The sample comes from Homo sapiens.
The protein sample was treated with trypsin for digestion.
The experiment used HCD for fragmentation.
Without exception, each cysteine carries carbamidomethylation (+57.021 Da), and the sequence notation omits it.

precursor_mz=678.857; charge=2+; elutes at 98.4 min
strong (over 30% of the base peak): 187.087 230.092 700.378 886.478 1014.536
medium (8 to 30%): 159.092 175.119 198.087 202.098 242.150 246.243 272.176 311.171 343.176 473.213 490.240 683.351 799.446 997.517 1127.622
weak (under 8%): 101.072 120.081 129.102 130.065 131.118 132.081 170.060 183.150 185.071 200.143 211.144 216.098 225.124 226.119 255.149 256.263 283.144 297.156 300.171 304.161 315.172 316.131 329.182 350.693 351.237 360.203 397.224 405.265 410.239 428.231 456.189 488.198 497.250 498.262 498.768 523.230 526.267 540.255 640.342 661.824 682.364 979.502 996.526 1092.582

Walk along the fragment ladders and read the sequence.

Charge 2+ and m/z 678.857 put the neutral mass of the precursor at 1355.699 Da.

y ions: C-terminus first, starting mass water plus a proton (19.018):
y1 175.119: +156.101 = R
y2 304.161: +129.042 = E
y3 490.240: +186.079 = W
y5 700.378: +210.138 = a gap that fits L/I + P (order open)
y6 799.446: +99.068 = V
y7 886.478: +87.032 = S
y8 1014.536: +128.058 = Q
y9 1127.622: +113.086 = L/I
Last y ion to whole peptide (MH+): 229.08 = a gap that fits D + N (order open)

b ions: N-terminus first, starting mass one proton (1.007):
b 230.092: +229.085 = a gap that fits D + N (order open)
b 343.176: +113.084 = L/I

Sequence with mass gaps: <gap 229.085>LQSV<gap 210.138>WER. L = Leu or Ile.

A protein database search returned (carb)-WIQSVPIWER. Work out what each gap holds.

229.085 = (carb)-W (calculated 229.085)
210.138 = PI (calculated 210.137)
Whole peptide: calculated 1355.699 Da, measured 1355.699.

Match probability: 0.99
Fragment matches: 700.378 is y_5; 230.092 is b_1; 886.478 is y_7; 1014.536 is y_8; 159.092 is imm(W); 272.176 is internal-IW-CO; 1127.622 is y_9; 175.119 is y_1; 799.446 is y_6; 202.098 is a_1; 997.517 is y_8-NH3; 343.176 is b_2; 311.171 is internal-IQS-H2O; 198.087 is internal-QS-H2O; 683.351 is y_5-NH3; 242.150 is internal-IQ; 490.240 is y_3; 473.213 is y_3-NH3; 996.526 is y_8-H2O; 300.171 is internal-IW; 350.693 is y_5²⁺; 540.255 is b_4-H2O; 498.768 is y_8-H2O²⁺; 183.150 is internal-PI-CO; 101.072 is imm(Q); 329.182 is internal-IQS; 216.098 is internal-QS; 211.144 is internal-PI; 304.161 is y_2; 397.224 is internal-PIW; 526.267 is internal-PIWE; 316.131 is internal-WE; 682.364 is y_5-H2O